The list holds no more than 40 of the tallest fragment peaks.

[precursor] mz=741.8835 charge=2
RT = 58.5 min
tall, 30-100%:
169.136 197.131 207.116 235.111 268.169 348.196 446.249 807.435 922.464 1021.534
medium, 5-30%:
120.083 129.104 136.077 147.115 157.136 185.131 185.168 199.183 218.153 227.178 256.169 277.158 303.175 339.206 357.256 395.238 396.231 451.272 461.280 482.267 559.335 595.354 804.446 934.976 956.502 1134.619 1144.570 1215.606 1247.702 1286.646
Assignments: 147.12 -> y1; 218.15 -> y2; 446.25 -> y4; 559.34 -> y5; 956.50 -> y8; 1144.57 -> y10; 1215.61 -> y11; 1286.65 -> y12; 197.13 -> b2; 268.17 -> b3; 339.21 -> b4; 396.23 -> b5; 129.10 -> y1-H2O; 169.14 -> a2; 120.08 -> F immonium; 136.08 -> Y immonium
Top hit: PVAAGMFSYLPMAK
Probability: 99%
Modifications: none
Formula: C69H107N15O17S2
Theoretical neutral mass: 1481.7411 Da
Explained intensity: 37%
Backbone bonds with an ion: 9 of 13
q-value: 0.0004
Observed mass: 1481.752 Da
Order not fixed by the main ion series: P1-V2, F7-Y9, P11-M12

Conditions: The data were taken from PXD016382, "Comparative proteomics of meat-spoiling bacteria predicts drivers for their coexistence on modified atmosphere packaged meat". Five meat-spoiling bacteria (Brochothrix thermosphacta and four lactic acid bacteria of the genera Carnobacterium and Leuconostoc) were grown in a meat simulation medium under constant aeration with air, 100% N2, 30% CO2/70% O2 or 30% CO2/70% N2. The study asks how oxygen and carbon dioxide reshape each species' proteome, using label-free quantitative proteomics of exponential-phase cells from triplicate cultures. The sample: material: bacterial cells; medium: meat simulation medium; time: exponential growth phase. Proteins were digested with trypsin. How were the spectra acquired? On Q Exactive HF-X, using HCD.